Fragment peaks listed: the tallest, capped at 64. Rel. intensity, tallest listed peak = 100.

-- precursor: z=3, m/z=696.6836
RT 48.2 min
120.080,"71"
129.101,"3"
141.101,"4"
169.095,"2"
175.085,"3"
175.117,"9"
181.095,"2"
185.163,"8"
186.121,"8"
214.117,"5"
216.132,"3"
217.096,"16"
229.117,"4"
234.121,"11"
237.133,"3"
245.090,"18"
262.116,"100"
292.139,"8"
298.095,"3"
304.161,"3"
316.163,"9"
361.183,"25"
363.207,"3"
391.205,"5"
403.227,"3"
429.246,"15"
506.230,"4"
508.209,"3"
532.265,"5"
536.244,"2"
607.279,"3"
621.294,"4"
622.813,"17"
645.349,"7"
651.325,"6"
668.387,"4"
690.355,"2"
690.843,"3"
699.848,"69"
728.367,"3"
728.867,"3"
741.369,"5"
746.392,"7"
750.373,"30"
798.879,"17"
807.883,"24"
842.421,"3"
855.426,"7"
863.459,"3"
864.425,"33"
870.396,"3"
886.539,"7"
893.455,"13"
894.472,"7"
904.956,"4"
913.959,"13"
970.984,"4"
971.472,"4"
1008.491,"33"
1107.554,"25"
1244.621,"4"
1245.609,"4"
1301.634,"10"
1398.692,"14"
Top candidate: FNVIDTPGHVDFTIEVER (confident)
Modifications: none | Chemical formula: C94H142N24O30 | Calculated mass: 2087.0324 Da | Error: -1.6 ppm | Explained intensity: 83% | Bond coverage: 17 of 17 | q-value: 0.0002 | Observed mass: 2087.029 Da | Order taken from the database: none
Peak identities:
y1 175.117
y2 304.161
y3 403.227
y4 532.265
y5 645.349
y6 746.392
y7 893.455
y8 1008.491
y9 1107.554
y10 1244.621
y10^2+ 622.813
y11 1301.634
y11^2+ 651.325
y12 1398.692
y12^2+ 699.848
y13^2+ 750.373
y14^2+ 807.883
y15^2+ 864.425
y16^2+ 913.959
y17^2+ 970.984
b2 262.116
b3 361.183
y12-H2O^2+ 690.843
y13-H2O^2+ 741.369
y14-H2O^2+ 798.879
y15-H2O^2+ 855.426
y16-H2O^2+ 904.956
b2-NH3 245.090
a2 234.121
int. NV-CO 186.121
int. NV 214.117
int. ID 229.117
int. HV 237.133
int. PGH 292.139
int. PGHV 391.205
int. PGHVD 506.230
Imm-F 120.080

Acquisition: The peptides result from digestion with trypsin. Fragmentation by HCD; spectra measured on Orbitrap Exploris 480.